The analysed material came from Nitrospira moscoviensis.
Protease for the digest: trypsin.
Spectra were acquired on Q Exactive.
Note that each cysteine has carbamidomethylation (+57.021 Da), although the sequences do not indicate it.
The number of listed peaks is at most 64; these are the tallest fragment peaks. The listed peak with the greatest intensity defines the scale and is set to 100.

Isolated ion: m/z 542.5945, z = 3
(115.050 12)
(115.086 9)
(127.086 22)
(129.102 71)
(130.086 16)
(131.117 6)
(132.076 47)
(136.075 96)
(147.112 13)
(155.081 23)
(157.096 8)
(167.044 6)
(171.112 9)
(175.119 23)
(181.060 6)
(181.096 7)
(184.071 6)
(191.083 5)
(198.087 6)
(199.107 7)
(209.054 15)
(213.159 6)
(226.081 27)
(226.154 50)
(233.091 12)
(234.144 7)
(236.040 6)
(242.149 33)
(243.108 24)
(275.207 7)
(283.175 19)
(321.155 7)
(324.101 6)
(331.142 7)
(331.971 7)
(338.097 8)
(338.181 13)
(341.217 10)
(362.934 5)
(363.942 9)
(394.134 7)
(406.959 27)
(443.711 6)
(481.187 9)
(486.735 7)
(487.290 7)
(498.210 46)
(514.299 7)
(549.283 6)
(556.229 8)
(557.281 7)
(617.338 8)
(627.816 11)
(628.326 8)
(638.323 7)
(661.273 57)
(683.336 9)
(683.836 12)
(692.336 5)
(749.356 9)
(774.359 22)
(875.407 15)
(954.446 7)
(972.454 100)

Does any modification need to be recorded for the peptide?
Nope.

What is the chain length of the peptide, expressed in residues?
It contains 13 residues.

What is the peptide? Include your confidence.
NQEGPKPTLYCYR
Est. probability: 99%
Runners-up: nothing close

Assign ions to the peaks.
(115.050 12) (unknown)
(115.086 9) (unknown)
(127.086 22) (int GP-28)
(129.102 71) (unknown)
(130.086 16) (unknown)
(131.117 6) (unknown)
(132.076 47) (unknown)
(136.075 96) (immonium Y)
(147.112 13) (unknown)
(155.081 23) (int GP)
(157.096 8) (unknown)
(167.044 6) (unknown)
(171.112 9) (int PT-28)
(175.119 23) (y_1)
(181.060 6) (unknown)
(181.096 7) (int PT-18)
(184.071 6) (unknown)
(191.083 5) (unknown)
(198.087 6) (unknown)
(199.107 7) (int PT)
(209.054 15) (unknown)
(213.159 6) (unknown)
(226.081 27) (b_2-17)
(226.154 50) (int PK)
(233.091 12) (unknown)
(234.144 7) (unknown)
(236.040 6) (unknown)
(242.149 33) (unknown)
(243.108 24) (b_2)
(275.207 7) (unknown)
(283.175 19) (int GPK)
(321.155 7) (y_2-17)
(324.101 6) (int YC)
(331.142 7) (y_4^2)
(331.971 7) (unknown)
(338.097 8) (unknown)
(338.181 13) (y_2)
(341.217 10) (unknown)
(362.934 5) (unknown)
(363.942 9) (unknown)
(394.134 7) (unknown)
(406.959 27) (unknown)
(443.711 6) (unknown)
(481.187 9) (y_3-17)
(486.735 7) (y_7^2)
(487.290 7) (unknown)
(498.210 46) (y_3)
(514.299 7) (unknown)
(549.283 6) (unknown)
(556.229 8) (unknown)
(557.281 7) (unknown)
(617.338 8) (unknown)
(627.816 11) (y_10^2)
(628.326 8) (unknown)
(638.323 7) (unknown)
(661.273 57) (y_4)
(683.336 9) (y_11-18^2)
(683.836 12) (y_11-18^2 isotope)
(692.336 5) (y_11^2)
(749.356 9) (unknown)
(774.359 22) (y_5)
(875.407 15) (y_6)
(954.446 7) (y_7-18)
(972.454 100) (y_7)

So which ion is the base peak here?
The peak at m/z 972.454 is assigned to y_7, which represents the last 7 residues (PTLYCYR), charge 1+.